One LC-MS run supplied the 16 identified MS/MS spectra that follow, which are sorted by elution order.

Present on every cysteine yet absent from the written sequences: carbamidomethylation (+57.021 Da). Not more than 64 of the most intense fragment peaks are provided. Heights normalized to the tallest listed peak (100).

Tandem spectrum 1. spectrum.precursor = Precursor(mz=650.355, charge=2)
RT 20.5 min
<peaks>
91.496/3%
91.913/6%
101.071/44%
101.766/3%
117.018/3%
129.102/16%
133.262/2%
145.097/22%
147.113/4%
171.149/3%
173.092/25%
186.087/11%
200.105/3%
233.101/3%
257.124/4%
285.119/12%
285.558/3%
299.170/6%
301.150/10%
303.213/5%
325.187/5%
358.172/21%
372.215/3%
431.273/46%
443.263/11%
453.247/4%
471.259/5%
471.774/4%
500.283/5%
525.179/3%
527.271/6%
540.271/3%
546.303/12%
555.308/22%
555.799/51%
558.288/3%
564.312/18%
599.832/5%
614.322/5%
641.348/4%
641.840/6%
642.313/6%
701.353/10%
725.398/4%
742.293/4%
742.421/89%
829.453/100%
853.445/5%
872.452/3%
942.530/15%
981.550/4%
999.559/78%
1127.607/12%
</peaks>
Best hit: TAQGLSPVDQRK
Confidence: almost certain
Lower-ranked matches: n/a
Molecular formula: C54H94N18O19; Calculated mass: 1298.6943 Da; Protein's organism: Homo sapiens
Identified fragments:
- 147.113: y1
- 303.213: y2
- 431.273: y3
- 546.303: y4
- 742.421: y6
- 829.453: y7
- 942.530: y8
- 471.774: y8++
- 999.559: y9
- 500.283: y9++
- 1127.607: y10
- 564.312: y10++
- 599.832: y11++
- 173.092: b2
- 301.150: b3
- 358.172: b4
- 471.259: b5
- 558.288: b6
- 129.102: y1-H2O
- 725.398: y6-NH3
- 981.550: y9-H2O
- 555.308: y10-H2O++
- 555.799: y10-NH3++
- 453.247: b5-H2O
- 145.097: a2
- 443.263: a5
- 641.348: precursor-H2O++
- 641.840: precursor-NH3++
- 186.087: internal QG
- 257.124: internal AQG
- 299.170: internal QGL
- 101.071: imm Q

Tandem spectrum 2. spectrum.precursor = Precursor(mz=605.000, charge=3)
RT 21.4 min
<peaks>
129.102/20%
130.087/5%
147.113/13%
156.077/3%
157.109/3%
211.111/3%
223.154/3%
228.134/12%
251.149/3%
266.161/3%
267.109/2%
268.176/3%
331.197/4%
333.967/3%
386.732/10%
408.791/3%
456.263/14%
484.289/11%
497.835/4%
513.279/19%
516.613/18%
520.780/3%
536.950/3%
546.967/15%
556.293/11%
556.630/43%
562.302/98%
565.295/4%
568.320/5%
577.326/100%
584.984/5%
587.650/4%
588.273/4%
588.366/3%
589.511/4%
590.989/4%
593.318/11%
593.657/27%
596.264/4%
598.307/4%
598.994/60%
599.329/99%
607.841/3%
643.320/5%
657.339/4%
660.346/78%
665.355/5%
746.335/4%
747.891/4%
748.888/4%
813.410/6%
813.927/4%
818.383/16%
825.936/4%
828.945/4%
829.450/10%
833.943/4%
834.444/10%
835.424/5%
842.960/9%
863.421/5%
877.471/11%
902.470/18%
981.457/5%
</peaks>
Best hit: RKYPDLERRDLSHK
Confidence: almost certain
Lower-ranked matches: n/a
Molecular formula: C78H129N27O23; Calculated mass: 1811.9755 Da; Protein's organism: Homo sapiens
Identified fragments:
- 147.113: y1
- 484.289: y4
- 456.263: y7++
- 520.780: y8++
- 577.326: y9++
- 828.945: y13++
- 660.346: b5
- 902.470: b7
- 607.841: b9++
- 665.355: b10++
- 833.943: b13++
- 129.102: y1-H2O
- 130.087: y1-NH3
- 266.161: y2-H2O
- 568.320: y9-H2O++
- 268.176: b2-NH3
- 643.320: b5-NH3
- 598.994: precursor-H2O+++
- 599.329: precursor-NH3+++

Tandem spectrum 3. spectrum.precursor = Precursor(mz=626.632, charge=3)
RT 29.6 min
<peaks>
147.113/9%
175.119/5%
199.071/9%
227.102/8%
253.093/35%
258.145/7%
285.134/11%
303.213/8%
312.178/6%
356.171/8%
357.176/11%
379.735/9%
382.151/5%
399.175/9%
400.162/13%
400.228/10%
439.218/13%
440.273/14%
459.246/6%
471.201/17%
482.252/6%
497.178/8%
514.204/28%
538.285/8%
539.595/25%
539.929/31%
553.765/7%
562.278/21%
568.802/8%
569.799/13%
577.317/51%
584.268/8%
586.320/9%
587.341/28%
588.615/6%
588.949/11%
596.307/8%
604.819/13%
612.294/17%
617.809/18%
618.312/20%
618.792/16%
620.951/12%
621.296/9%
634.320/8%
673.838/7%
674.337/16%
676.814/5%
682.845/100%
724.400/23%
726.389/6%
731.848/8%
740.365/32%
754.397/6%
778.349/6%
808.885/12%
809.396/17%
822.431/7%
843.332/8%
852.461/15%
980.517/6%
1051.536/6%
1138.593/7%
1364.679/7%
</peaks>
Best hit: [Carbamyl]-AFHDPESAQQHFHRK
Confidence: almost certain
Lower-ranked matches: n/a
Molecular formula: C82H116N28O24; Calculated mass: 1876.8717 Da; Protein's organism: Homo sapiens
Identified fragments:
- 147.113: y1
- 303.213: y2
- 440.273: y3
- 587.341: y4
- 724.400: y5
- 852.461: y6
- 980.517: y7
- 1138.593: y9
- 569.799: y9++
- 634.320: y10++
- 1364.679: y11
- 682.845: y11++
- 740.365: y12++
- 808.885: y13++
- 539.595: y13+++
- 588.615: y14+++
- 399.175: b3
- 514.204: b4
- 482.252: y7-NH3++
- 673.838: y11-H2O++
- 674.337: y11-NH3++
- 731.848: y12-NH3++
- 620.951: precursor-NH3+++
- 227.102: internal PE
- 253.093: internal HD
- 285.134: internal FH
- 400.162: internal FHD
- 539.929: y13+++ M+1
- 588.949: y14+++ M+1

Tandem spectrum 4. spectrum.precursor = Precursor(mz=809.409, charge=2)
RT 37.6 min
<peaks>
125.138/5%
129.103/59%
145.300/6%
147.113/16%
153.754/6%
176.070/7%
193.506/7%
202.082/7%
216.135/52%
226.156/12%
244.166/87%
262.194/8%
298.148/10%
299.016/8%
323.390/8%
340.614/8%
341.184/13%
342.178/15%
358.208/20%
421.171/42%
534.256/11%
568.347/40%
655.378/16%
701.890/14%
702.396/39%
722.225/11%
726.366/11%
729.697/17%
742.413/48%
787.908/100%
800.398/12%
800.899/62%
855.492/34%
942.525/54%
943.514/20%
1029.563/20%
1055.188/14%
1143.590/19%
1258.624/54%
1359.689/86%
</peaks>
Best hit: [Carbamyl]-SKTDNSSLSSPLNPK
Confidence: almost certain
Lower-ranked matches: n/a
Molecular formula: C66H112N20O27; Calculated mass: 1616.8006 Da; Protein's organism: Homo sapiens
Identified fragments:
- 147.113: y1
- 244.166: y2
- 358.208: y3
- 568.347: y5
- 655.378: y6
- 742.413: y7
- 855.492: y8
- 942.525: y9
- 1029.563: y10
- 1143.590: y11
- 1258.624: y12
- 1359.689: y13
- 129.103: y1-H2O
- 226.156: y2-H2O
- 341.184: y3-NH3
- 342.178: b3-H2O
- 800.398: precursor-H2O++
- 800.899: precursor-NH3++
- 202.082: internal NS

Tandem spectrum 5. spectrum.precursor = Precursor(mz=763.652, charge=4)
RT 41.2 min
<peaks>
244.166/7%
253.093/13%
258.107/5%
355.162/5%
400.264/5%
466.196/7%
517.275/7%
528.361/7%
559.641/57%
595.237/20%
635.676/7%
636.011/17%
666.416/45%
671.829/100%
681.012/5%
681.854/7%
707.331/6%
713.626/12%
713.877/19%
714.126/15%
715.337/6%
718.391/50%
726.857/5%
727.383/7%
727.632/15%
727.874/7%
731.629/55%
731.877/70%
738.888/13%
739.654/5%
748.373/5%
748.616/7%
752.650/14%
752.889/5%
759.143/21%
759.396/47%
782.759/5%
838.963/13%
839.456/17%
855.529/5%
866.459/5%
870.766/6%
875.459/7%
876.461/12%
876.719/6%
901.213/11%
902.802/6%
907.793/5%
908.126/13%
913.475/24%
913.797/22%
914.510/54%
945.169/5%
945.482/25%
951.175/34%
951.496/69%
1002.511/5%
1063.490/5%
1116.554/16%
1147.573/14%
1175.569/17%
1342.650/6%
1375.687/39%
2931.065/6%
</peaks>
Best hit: TVINYDVARDIDTHTHRIGRTGRAGEK
Confidence: highly likely
Lower-ranked matches: n/a
Molecular formula: C128H211N45O42; Calculated mass: 3050.5758 Da; Protein's organism: Homo sapiens
Identified fragments:
- 718.391: y7
- 838.963: y15++
- 559.641: y15+++
- 635.676: y17+++
- 782.759: y21+++
- 875.459: y23+++
- 913.475: y24+++
- 951.175: y25+++
- 713.626: y25++++
- 876.461: b8
- 1147.573: b10
- 1375.687: b12
- 738.888: b13++
- 759.143: precursor-H2O++++
- 759.396: precursor-NH3++++
- 713.877: y25++++ M+1
- 714.126: y25++++ M+2

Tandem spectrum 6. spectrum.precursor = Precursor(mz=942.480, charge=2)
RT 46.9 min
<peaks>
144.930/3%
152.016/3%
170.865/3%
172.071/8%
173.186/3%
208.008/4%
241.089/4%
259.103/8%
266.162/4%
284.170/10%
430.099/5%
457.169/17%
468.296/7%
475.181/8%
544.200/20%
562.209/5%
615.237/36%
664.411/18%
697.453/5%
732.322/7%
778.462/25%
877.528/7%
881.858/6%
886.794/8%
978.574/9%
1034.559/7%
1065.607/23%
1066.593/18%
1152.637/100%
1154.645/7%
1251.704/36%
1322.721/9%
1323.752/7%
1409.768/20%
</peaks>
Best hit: [Carbamyl]-QSSESAVSSTVNPVAIHK
Confidence: almost certain
Lower-ranked matches: n/a
Molecular formula: C78H130N24O30; Calculated mass: 1882.9385 Da; Protein's organism: Homo sapiens
Identified fragments:
- 284.170: y2
- 468.296: y4
- 664.411: y6
- 778.462: y7
- 877.528: y8
- 978.574: y9
- 1065.607: y10
- 1152.637: y11
- 1251.704: y12
- 1322.721: y13
- 1409.768: y14
- 172.071: b1
- 259.103: b2
- 475.181: b4
- 562.209: b5
- 732.322: b7
- 266.162: y2-H2O
- 241.089: b2-H2O
- 457.169: b4-H2O
- 544.200: b5-H2O
- 615.237: b6-H2O

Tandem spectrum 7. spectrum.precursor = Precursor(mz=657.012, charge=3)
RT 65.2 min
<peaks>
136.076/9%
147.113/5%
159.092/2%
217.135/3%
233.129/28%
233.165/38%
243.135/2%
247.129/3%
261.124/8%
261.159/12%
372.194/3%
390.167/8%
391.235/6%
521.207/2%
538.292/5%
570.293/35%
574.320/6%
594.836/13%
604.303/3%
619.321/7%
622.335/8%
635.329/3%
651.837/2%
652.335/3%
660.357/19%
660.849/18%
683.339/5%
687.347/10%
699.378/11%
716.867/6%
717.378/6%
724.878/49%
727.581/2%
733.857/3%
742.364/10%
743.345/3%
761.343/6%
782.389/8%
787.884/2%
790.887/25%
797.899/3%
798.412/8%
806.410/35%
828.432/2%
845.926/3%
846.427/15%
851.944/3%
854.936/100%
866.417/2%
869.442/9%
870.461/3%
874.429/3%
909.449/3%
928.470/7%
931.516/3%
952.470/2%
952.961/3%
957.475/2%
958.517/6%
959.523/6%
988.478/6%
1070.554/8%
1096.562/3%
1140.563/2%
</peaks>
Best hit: IFPYEMLMVTNRGRNK
Confidence: almost certain
Lower-ranked matches: n/a
Molecular formula: C87H141N25O23S2; Calculated mass: 1968.0074 Da; Protein's organism: Homo sapiens
Identified fragments:
- 147.113: y1
- 538.292: y9++
- 594.836: y10++
- 660.357: y11++
- 724.878: y12++
- 806.410: y13++
- 570.293: y14+++
- 928.470: y15++
- 261.159: b2
- 854.936: b14++
- 651.837: y11-NH3++
- 797.899: y13-NH3++
- 845.926: b14-H2O++
- 846.427: b14-NH3++
- 233.165: a2
- 233.129: internal PY-CO
- 261.124: internal PY
- 390.167: internal PYE
- 521.207: internal PYEM
- 136.076: imm Y
- 652.335: y11-NH3++ M+1

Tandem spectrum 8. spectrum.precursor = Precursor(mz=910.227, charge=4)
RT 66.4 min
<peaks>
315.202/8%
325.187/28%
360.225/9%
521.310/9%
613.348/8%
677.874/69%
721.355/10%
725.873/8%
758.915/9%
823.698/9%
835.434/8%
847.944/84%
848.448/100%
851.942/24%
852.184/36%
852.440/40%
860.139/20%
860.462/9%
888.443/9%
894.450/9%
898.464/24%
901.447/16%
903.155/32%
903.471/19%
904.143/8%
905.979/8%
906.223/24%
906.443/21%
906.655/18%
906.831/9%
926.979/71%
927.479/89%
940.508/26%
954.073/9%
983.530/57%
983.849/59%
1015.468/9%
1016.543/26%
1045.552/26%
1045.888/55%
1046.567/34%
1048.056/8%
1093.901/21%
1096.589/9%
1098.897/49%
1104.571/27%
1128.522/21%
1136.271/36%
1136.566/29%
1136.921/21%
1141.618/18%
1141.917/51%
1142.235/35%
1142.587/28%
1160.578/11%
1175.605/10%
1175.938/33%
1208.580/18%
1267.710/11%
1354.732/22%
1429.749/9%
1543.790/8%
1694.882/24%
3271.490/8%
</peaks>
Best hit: ITQCSVEIQRTLNQLGTPQDSPELRQQLQQK with an M+1 precursor
Confidence: highly likely
Lower-ranked matches: n/a
Molecular formula: C152H258N48O53S; Calculated mass: 3635.8690 Da; Protein's organism: Homo sapiens
Identified fragments:
- 521.310: y8++
- 1267.710: y10
- 1354.732: y11
- 677.874: y11++
- 1694.882: y14
- 847.944: y14++
- 898.464: y15++
- 926.979: y16++
- 983.530: y17++
- 1104.571: y19++
- 940.508: y24+++
- 1016.543: y26+++
- 1045.552: y27+++
- 1098.897: y28+++
- 1429.749: b12
- 1543.790: b13
- 325.187: b3-H2O
- 315.202: a3
- 848.448: y14++ M+1
- 927.479: y16++ M+1
- 1045.888: y27+++ M+1

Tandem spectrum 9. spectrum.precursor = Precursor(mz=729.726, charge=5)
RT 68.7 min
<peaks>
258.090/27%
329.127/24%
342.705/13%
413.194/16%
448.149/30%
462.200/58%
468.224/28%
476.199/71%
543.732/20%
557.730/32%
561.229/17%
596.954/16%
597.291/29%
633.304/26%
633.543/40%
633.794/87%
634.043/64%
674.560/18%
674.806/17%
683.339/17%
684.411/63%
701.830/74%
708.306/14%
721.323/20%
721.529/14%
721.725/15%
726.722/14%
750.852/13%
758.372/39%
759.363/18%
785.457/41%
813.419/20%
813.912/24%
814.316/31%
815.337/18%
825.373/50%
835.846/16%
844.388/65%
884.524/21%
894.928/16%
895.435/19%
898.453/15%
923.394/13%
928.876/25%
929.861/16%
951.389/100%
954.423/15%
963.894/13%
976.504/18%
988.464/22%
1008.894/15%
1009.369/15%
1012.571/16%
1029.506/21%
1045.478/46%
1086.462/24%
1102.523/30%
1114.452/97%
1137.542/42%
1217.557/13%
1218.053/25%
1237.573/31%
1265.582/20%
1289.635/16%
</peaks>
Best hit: [Carbamyl]-GCSFRYHYPCAIDADCLLHEENFSVRCPK
Confidence: highly likely
Lower-ranked matches: n/a
Molecular formula: C156H230N46O48S4; Calculated mass: 3643.5853 Da; Protein's organism: Homo sapiens
Identified fragments:
- 1265.582: y10
- 633.304: y10++
- 701.830: y11++
- 468.224: y11+++
- 758.372: y12++
- 894.928: y14++
- 596.954: y14+++
- 1045.478: y17++
- 1137.542: y19++
- 1217.557: y20++
- 844.388: y21+++
- 951.389: b7
- 476.199: b7++
- 1114.452: b8
- 557.730: b8++
- 835.846: b13++
- 928.876: b15++
- 1008.894: b16++
- 923.394: a7
- 1086.462: a8
- 258.090: internal PC
- 329.127: internal PCA
- 597.291: y14+++ M+1
- 895.435: y14++ M+1
- 1218.053: y20++ M+1

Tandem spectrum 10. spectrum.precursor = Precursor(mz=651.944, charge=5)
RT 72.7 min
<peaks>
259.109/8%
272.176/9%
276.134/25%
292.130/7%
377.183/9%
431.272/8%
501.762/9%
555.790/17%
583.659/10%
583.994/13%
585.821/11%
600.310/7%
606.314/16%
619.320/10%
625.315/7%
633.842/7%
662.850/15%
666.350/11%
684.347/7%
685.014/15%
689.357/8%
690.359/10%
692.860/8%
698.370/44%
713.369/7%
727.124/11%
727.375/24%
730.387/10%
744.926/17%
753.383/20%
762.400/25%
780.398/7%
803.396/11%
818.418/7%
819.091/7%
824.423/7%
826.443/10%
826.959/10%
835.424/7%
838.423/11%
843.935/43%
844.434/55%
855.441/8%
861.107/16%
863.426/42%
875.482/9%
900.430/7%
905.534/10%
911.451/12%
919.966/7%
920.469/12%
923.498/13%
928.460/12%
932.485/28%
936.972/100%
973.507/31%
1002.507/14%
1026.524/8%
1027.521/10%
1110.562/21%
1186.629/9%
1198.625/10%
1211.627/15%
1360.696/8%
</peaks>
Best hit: AIFQTIQNRNPVWYQALTHGLNEEQRK with an M+1 precursor
Confidence: highly likely
Lower-ranked matches: n/a
Molecular formula: C145H224N44O42; Calculated mass: 3253.6745 Da; Protein's organism: Homo sapiens
Identified fragments:
- 431.272: y3
- 689.357: y5
- 803.396: y6
- 973.507: y8
- 1110.562: y9
- 555.790: y9++
- 1211.627: y10
- 606.314: y10++
- 662.850: y11++
- 698.370: y12++
- 762.400: y13++
- 843.935: y14++
- 936.972: y15++
- 690.359: y17+++
- 818.418: y20+++
- 861.107: y21+++
- 932.485: y23+++
- 1186.629: b10
- 780.398: b20+++
- 753.383: y13-H2O++
- 835.424: y14-NH3++
- 928.460: y15-NH3++
- 1026.524: y17-NH3++
- 633.842: b11-NH3++
- 276.134: internal FQ
- 292.130: internal YQ
- 377.183: internal FQT
- 844.434: y14++ M+1

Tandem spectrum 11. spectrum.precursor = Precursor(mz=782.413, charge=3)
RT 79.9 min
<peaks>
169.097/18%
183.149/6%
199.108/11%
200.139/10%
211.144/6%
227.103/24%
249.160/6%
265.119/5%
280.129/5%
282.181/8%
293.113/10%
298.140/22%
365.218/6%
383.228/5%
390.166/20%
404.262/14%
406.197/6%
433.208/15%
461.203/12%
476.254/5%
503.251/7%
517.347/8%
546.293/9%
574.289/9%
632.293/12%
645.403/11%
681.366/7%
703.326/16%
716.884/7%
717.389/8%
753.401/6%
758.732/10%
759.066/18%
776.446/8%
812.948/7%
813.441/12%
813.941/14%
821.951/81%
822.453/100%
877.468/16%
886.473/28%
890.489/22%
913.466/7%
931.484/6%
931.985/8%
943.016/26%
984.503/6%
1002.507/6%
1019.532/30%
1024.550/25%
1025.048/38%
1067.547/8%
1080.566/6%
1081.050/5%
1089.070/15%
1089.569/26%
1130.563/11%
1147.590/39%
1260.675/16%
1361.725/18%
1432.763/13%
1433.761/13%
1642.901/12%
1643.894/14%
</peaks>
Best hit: APEYLEPLATLQENMQIRTK
Confidence: almost certain
Lower-ranked matches: n/a
Molecular formula: C103H169N27O33S; Calculated mass: 2344.2097 Da; Protein's organism: Homo sapiens
Identified fragments:
- 404.262: y3
- 517.347: y4
- 645.403: y5
- 776.446: y6
- 890.489: y7
- 1019.532: y8
- 1147.590: y9
- 1260.675: y10
- 1361.725: y11
- 681.366: y11++
- 1432.763: y12
- 716.884: y12++
- 1642.901: y14
- 821.951: y14++
- 886.473: y15++
- 943.016: y16++
- 1024.550: y17++
- 1089.070: y18++
- 758.732: y19+++
- 169.097: b2
- 298.140: b3
- 461.203: b4
- 574.289: b5
- 703.326: b6
- 913.466: b8
- 984.503: b9
- 1002.507: y8-NH3
- 1130.563: y9-NH3
- 812.948: y14-H2O++
- 813.441: y14-NH3++
- 877.468: y15-H2O++
- 1080.566: y18-NH3++
- 280.129: b3-H2O
- 1067.547: b10-H2O
- 433.208: a4
- 546.293: a5
- 183.149: internal PL-CO
- 199.108: internal PE-CO
- 211.144: internal PL
- 227.103: internal PE
- 265.119: internal EY-CO
- 282.181: internal PLA
- 293.113: internal EY
- 383.228: internal PLAT
- 390.166: internal PEY
- 406.197: internal EYL
- 503.251: internal PEYL
- 632.293: internal PEYLE
- 717.389: y12++ M+1
- 759.066: y19+++ M+1
- 813.941: y14-NH3++ M+1
- 822.453: y14++ M+1
- 1025.048: y17++ M+1
- 1089.569: y18++ M+1
- 1433.761: y12 M+1
- 1643.894: y14 M+1

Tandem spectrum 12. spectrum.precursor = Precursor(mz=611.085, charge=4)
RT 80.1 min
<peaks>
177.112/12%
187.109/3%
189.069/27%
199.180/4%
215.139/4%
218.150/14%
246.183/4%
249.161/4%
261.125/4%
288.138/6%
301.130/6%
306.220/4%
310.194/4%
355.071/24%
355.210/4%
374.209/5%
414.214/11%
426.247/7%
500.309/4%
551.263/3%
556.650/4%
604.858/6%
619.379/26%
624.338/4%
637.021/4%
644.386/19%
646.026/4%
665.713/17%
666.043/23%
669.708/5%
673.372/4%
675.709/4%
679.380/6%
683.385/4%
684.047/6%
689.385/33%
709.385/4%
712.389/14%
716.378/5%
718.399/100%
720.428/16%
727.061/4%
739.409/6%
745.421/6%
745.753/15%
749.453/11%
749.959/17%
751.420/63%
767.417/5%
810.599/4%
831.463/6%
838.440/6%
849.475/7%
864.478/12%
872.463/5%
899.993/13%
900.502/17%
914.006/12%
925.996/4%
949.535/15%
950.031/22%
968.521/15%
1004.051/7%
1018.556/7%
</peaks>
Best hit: GMVSAYPRQLESLIRLAEAHAK with an M+1 precursor
Confidence: highly likely
Lower-ranked matches: n/a
Molecular formula: C107H178N32O31S; Calculated mass: 2439.3056 Da; Protein's organism: Homo sapiens
Identified fragments:
- 218.150: y2
- 355.210: y3
- 426.247: y4
- 739.409: y7
- 604.858: y11++
- 665.713: y17+++
- 689.385: y18+++
- 718.399: y19+++
- 751.420: y20+++
- 189.069: b2
- 288.138: b3
- 666.043: y17+++ M+1

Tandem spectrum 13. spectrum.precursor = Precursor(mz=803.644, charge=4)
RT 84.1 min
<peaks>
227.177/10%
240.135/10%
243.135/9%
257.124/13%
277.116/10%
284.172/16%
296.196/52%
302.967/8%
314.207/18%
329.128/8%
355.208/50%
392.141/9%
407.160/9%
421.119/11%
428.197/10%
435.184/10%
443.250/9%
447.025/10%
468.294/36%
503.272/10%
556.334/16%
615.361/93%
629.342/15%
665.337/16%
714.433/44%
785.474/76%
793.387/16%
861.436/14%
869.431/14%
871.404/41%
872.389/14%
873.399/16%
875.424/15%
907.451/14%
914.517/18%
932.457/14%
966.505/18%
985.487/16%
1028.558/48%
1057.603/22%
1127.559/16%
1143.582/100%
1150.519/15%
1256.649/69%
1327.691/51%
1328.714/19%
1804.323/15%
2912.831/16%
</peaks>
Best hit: ISILEKPFEYNECMEALDNEAVFIAHK with an M+1 precursor
Confidence: highly likely
Lower-ranked matches: n/a
Molecular formula: C144H220N34O45S2; Calculated mass: 3209.5413 Da; Protein's organism: Homo sapiens
Identified fragments:
- 284.172: y2
- 355.208: y3
- 468.294: y4
- 615.361: y5
- 714.433: y6
- 785.474: y7
- 914.517: y8
- 1028.558: y9
- 1143.582: y10
- 1256.649: y11
- 1327.691: y12
- 314.207: b3
- 556.334: b5
- 1057.603: b9
- 296.196: b3-H2O
- 227.177: internal IL
- 243.135: internal LE
- 277.116: internal FE
- 407.160: internal EYN
- 421.119: internal ECM
- 443.250: internal SILE

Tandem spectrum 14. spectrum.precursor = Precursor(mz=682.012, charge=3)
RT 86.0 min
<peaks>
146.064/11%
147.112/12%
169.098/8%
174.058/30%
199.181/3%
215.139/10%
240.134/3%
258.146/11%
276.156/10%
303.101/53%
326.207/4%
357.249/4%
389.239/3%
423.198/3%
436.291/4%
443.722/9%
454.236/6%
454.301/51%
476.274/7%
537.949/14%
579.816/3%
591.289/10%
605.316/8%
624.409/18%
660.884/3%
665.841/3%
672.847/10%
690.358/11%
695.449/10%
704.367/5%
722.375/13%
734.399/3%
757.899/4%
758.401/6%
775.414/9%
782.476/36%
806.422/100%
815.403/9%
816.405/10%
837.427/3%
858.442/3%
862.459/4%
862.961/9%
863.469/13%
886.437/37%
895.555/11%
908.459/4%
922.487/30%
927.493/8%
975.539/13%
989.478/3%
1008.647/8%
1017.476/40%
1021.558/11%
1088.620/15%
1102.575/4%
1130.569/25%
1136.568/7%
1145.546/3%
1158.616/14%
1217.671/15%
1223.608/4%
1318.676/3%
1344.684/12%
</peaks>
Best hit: [Carbamyl]-M[Oxidation]ELPAVGEHVFAVESIEK
Confidence: highly likely
Lower-ranked matches: n/a
Molecular formula: C90H142N22O30S; Calculated mass: 2042.9983 Da; Protein's organism: Homo sapiens
Identified fragments:
- 147.112: y1
- 276.156: y2
- 389.239: y3
- 476.274: y4
- 605.316: y5
- 775.414: y7
- 922.487: y8
- 1021.558: y9
- 1158.616: y10
- 579.816: y10++
- 1344.684: y12
- 672.847: y12++
- 722.375: y13++
- 757.899: y14++
- 806.422: y15++
- 537.949: y15+++
- 862.961: y16++
- 927.493: y17++
- 258.146: y2-H2O
- 758.401: y7-NH3
- 423.198: internal VGEH
- 591.289: internal PAVGEH
- 863.469: y16++ M+1

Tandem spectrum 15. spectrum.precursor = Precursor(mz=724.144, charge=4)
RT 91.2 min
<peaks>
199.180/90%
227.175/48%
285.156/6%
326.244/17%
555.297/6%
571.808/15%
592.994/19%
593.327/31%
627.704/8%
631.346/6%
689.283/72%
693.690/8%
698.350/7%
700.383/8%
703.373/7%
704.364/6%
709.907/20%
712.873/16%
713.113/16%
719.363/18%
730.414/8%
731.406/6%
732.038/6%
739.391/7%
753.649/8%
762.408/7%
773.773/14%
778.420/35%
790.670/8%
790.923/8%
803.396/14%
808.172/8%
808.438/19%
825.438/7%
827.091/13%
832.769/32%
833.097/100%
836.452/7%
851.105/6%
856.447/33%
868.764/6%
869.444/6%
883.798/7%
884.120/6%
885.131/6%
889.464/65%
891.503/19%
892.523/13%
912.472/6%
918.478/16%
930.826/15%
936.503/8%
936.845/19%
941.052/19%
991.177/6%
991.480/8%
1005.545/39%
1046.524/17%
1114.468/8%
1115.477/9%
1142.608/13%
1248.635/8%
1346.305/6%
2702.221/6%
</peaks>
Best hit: LIVAPDADARWILSQTHNIFTQAGVR with an M+1 precursor
Confidence: highly likely
Lower-ranked matches: n/a
Molecular formula: C130H206N38O37; Calculated mass: 2891.5406 Da; Protein's organism: Homo sapiens
Identified fragments:
- 631.346: y6
- 778.420: y7
- 891.503: y8
- 1005.545: y9
- 1142.608: y10
- 571.808: y10++
- 1248.635: y22++
- 832.769: y22+++
- 856.447: y23+++
- 889.464: y24+++
- 227.175: b2
- 326.244: b3
- 199.180: a2
- 833.097: y22+++ M+1

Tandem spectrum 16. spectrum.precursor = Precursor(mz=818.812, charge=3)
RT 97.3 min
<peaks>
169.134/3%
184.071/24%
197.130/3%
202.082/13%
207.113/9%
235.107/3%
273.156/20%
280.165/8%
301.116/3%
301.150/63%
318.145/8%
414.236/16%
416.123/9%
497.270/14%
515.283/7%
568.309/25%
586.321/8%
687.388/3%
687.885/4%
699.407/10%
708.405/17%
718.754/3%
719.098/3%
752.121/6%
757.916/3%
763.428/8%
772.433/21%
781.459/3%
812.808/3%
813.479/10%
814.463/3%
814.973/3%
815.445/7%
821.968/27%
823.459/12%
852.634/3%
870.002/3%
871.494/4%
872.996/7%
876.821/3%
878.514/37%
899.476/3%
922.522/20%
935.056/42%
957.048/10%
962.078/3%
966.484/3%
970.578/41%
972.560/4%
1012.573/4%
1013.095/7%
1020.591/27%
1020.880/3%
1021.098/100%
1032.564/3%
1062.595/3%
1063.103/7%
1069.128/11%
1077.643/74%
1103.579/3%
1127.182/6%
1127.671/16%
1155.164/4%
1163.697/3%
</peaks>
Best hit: [Carbamyl]-SAVLTALIVGLGGRAVATNRGSSLK
Confidence: highly likely
Lower-ranked matches: n/a
Molecular formula: C105H188N34O33; Calculated mass: 2453.4078 Da; Protein's organism: Homo sapiens
Identified fragments:
- 687.388: y14++
- 772.433: y16++
- 821.968: y17++
- 878.514: y18++
- 935.056: y19++
- 970.578: y20++
- 1021.098: y21++
- 1077.643: y22++
- 1127.182: y23++
- 202.082: b2
- 301.150: b3
- 414.236: b4
- 515.283: b5
- 586.321: b6
- 699.407: b7
- 763.428: y16-H2O++
- 870.002: y18-NH3++
- 1012.573: y21-NH3++
- 1069.128: y22-NH3++
- 184.071: b2-H2O
- 497.270: b5-H2O
- 568.309: b6-H2O
- 273.156: a3
- 812.808: precursor-H2O+++
- 687.885: y14++ M+1

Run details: The material is from Homo sapiens. Experimental condition: strain: U2OS; treatment: untreated; time: 0 h; extract: His10-SUMO-2 conjugate purification (denaturing). Protease for the digest: trypsin. Tandem mass spectra were obtained by HCD.